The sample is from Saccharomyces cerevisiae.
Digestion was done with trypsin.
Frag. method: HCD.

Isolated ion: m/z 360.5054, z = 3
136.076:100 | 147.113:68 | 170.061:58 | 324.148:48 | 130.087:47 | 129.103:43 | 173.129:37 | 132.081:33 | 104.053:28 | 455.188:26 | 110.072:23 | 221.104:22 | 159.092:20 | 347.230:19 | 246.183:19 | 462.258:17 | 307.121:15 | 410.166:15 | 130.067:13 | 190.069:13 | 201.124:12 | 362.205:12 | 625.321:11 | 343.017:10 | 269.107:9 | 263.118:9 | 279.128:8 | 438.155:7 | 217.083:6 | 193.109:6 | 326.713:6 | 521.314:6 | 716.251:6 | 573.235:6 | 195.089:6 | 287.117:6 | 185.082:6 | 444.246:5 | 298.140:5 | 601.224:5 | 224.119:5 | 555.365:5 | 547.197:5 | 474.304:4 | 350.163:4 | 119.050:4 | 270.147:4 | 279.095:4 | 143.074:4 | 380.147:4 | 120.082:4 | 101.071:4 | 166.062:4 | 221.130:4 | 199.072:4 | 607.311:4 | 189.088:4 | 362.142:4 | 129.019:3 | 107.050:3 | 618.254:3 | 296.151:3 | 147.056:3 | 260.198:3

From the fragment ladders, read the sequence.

The precursor has m/z 360.5054 and charge 3+, which gives a neutral mass of 1078.494 Da.

y-ion ladder, read starting at the C-terminus, from H2O plus a proton (19.018):
y1 147.113: +128.095 = K
y2 246.183: +99.070 = V
y3 347.230: +101.047 = T
y4 462.258: +115.028 = D
y5 625.321: +163.063 = Y
What remains between the final y ion and the whole peptide (MH+)? 454.18 = a gap of unknown composition

The b series goes from the N-terminus, and its starting value is a proton (1.007):
b2 324.148: +323.141 = a gap that could be H + W
b3 455.188: +131.040 = M
b4 618.254: +163.066 = Y

Partial sequence: {323.141}MYDTVK.

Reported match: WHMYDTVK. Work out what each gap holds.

- WH: calculated 323.138, observed 323.141
The peptide's calculated mass is 1078.491 Da.

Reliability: confident
Peak annotations: 104.053 = immonium M, 110.072 = immonium H, 129.103 = y1-H2O, 130.087 = y1-NH3, 136.076 = immonium Y, 147.113 = y1, 159.092 = immonium W, 173.129 = internal TV-CO, 189.088 = internal DT-CO, 199.072 = internal DT-H2O, 201.124 = internal TV, 217.083 = internal DT, 246.183 = y2, 269.107 = internal HM, 296.151 = a2, 324.148 = b2, 347.230 = y3, 380.147 = internal YDT, 444.246 = y4-H2O, 455.188 = b3, 462.258 = y4, 547.197 = internal HMYD, 607.311 = y5-H2O, 618.254 = b4, 625.321 = y5